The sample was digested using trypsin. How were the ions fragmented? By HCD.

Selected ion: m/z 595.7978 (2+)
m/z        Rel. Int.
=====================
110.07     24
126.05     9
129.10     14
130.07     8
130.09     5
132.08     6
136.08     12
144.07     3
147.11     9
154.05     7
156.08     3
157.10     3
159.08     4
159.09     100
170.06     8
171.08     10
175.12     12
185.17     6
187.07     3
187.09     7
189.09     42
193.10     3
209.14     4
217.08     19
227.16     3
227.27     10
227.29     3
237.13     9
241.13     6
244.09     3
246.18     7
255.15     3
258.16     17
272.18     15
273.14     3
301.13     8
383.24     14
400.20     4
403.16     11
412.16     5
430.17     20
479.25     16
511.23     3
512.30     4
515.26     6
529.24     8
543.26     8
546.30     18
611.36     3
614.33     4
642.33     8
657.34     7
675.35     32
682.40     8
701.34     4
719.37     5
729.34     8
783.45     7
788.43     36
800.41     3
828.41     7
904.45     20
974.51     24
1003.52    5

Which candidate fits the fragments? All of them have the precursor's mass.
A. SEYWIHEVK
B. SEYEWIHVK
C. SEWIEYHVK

Candidate C, SEWIEYHVK. Count of matched b and y ions: 4 for A, 6 for B and 9 for C.

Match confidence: 99%
What each peak is: 159.09 (immonium W) | 189.09 (a2) | 788.43 (y6) | 675.35 (y5) | 110.07 (immonium H) | 974.51 (y7) | 430.17 (internal EYH) | 217.08 (b2) | 546.30 (y4) | 479.25 (y7-NH3²⁺) | 383.24 (y3) | 129.10 (y1-H2O) | 136.08 (immonium Y) | 403.16 (b3) | 237.13 (internal HV) | 147.11 (y1) | 529.24 (internal EYHV) | 543.26 (internal IEYH) | 301.13 (internal YH) | 657.34 (y5-H2O) | 246.18 (y2) | 130.09 (y1-NH3) | 412.16 (internal EYH-H2O) | 400.20 (internal YHV) | 209.14 (internal HV-CO) | 273.14 (internal YH-CO)